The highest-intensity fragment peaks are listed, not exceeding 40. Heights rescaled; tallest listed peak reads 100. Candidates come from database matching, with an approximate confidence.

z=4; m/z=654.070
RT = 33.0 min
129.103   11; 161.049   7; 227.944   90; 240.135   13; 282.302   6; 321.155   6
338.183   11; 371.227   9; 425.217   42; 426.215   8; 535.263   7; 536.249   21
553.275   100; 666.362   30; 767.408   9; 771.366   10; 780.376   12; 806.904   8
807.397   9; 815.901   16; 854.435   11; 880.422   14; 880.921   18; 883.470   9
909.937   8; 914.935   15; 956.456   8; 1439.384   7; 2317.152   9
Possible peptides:
- EKLQEEM(+15.99)LQREEAESTLQSYR, highly likely, 90%
Modifications: oxidation on M7
Formula: C108H177N31O42S
Calculated mass: 2612.2388 Da
Backbone bonds with an ion: 9 of 20
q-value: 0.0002
Fragment matches:
240.135 b(2)-18
321.155 y(2)-17
338.183 y(2)
371.227 b(3)
425.217 y(3)
535.263 y(4)-18
536.249 y(4)-17
553.275 y(4)
666.362 y(5)
767.408 y(6)
771.366 b(12)-18(2+)
780.376 b(12)(2+)
815.901 b(13)(2+)
854.435 y(7)
880.422 b(14)(2+)
880.921 b(14)(2+) iso1
914.935 b(15)-18(2+)

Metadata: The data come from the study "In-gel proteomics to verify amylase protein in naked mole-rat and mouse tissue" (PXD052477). The study's record names Mus musculus and Heterocephalus glaber. Sample details: extract: in-gel tryptic digest. Proteolytic enzyme: trypsin. Measured on Orbitrap Exploris 480 (HCD).